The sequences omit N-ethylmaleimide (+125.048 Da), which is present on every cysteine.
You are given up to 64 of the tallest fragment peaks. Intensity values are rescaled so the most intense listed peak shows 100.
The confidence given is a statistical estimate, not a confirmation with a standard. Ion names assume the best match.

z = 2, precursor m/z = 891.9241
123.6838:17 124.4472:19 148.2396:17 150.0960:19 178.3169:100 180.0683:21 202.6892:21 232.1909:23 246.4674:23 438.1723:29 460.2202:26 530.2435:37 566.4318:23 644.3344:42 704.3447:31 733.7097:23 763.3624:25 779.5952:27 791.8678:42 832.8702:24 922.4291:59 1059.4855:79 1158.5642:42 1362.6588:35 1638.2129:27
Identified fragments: y6+ (644.33); y8+ +YD (922.43); y9+ +H (1059.49); y9++ (530.24); y10+ +V (1158.56); y12+ +GF (1362.66); y13++ +Y (763.36); y14++ +G (791.87); b5-H2O+ (460.22)
Interpretation: SLGYGFVHYDTPEAAR (90%)
Calculated mass: 1781.8373 Da
Mass error: -2.0 ppm
Intensity explained: 46%
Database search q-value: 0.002
Cleavage: one end was not made by the enzyme

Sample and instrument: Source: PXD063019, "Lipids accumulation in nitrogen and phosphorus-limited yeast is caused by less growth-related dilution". The study's record names Yarrowia lipolytica and Rhodotorula toruloides. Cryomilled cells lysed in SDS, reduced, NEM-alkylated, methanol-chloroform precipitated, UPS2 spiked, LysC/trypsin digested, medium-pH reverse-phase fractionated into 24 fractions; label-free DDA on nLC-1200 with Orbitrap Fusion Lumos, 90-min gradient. Experimental condition: strain: IFO0880; material: cells; method: label-free data-dependent acquisition, Orbitrap Fusion Lumos. Digest: trypsin. Tandem mass spectra were obtained by HCD.